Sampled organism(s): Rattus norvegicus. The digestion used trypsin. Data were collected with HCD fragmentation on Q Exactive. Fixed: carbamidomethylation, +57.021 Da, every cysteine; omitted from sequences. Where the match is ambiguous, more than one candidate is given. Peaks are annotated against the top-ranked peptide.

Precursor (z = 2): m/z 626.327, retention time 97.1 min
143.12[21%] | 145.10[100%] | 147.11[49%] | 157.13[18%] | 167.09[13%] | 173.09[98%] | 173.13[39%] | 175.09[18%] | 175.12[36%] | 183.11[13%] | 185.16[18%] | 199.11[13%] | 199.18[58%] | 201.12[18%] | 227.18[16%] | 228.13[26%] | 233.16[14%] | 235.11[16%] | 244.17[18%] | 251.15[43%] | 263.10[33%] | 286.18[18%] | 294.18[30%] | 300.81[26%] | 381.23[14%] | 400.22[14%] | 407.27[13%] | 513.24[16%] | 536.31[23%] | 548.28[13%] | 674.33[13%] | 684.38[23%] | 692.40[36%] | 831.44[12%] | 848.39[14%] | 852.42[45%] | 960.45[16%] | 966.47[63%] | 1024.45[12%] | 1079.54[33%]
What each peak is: 145.10 [a2+] | 173.09 [b2+] | 966.47 [y8+] | 147.11 [y1+] | 852.42 [y7+] | 692.40 [y6+] | 1079.54 [y9+] | 294.18 [y2+] | 228.13 [int LN] | 536.31 [y4+] | 286.18 [b3+] | 400.22 [b4+] | 407.27 [y3+]
Candidate: TALNCGVELFK
ID confidence: confident
Alternative assignments: n/a
Modifications: only the fixed ones | Elemental formula: C55H90N14O17S | Calculated monoisotopic mass: 1250.6329 Da | Intensity explained: 49% | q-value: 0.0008 | Organism: Rattus norvegicus | Neutral mass: 1250.639 Da | Cleavage: one end was not made by the enzyme | Order not shown by the fragments: T1-A2, G6-V7